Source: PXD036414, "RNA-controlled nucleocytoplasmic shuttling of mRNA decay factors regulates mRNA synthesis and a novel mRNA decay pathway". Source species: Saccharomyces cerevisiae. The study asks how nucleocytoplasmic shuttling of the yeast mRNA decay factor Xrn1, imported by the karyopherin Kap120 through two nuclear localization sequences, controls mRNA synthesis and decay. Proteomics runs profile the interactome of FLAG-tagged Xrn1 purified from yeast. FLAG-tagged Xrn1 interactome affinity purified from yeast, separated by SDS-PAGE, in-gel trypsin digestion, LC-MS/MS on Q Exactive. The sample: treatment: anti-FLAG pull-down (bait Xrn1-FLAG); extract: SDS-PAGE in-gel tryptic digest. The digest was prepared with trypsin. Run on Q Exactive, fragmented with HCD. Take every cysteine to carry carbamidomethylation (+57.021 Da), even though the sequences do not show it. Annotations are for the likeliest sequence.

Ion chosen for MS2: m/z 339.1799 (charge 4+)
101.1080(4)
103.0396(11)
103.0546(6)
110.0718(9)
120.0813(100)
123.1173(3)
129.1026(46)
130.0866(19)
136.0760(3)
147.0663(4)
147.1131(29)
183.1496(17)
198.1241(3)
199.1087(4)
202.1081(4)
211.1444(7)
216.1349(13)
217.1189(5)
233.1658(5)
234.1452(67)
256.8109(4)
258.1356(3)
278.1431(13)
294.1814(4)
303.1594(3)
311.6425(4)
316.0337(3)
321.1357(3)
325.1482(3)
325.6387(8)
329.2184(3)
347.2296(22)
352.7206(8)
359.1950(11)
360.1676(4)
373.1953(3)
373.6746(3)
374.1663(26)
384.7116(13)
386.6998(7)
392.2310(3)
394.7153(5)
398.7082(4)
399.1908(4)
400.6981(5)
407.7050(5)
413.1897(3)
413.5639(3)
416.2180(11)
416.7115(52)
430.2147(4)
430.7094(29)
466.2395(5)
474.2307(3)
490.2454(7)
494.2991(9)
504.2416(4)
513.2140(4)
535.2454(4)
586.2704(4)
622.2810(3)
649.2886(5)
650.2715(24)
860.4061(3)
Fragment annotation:
101.1080,imm. K
110.0718,imm. H
120.0813,imm. F
129.1026,y1-H2O
130.0866,y1-NH3
147.1131,y1
183.1496,int PL-CO
211.1444,int PL
216.1349,y2-H2O
217.1189,y2-NH3
234.1452,y2
325.6387,b5++
329.2184,y3-H2O
347.2296,y3
352.7206,y6++
374.1663,b6++
413.5639,y10+++
430.7094,b7++
494.2991,y4
504.2416,b8++
513.2140,b4
535.2454,int M(+15.99)HLH
586.2704,b5-CH4SO
622.2810,a5
650.2715,b5
860.4061,b7
Possible sequences:
1) N(+0.98)M(+15.99)HLHPLFLSK, probability 0.95
Formula: C62H96N16O16S | Calculated mass: 1352.6911 Da | Mass error: -0.4 ppm | Cleavages seen: 8 of 10 | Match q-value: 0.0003 | Organism: Saccharomyces cerevisiae | Order not shown by the fragments: M2-L4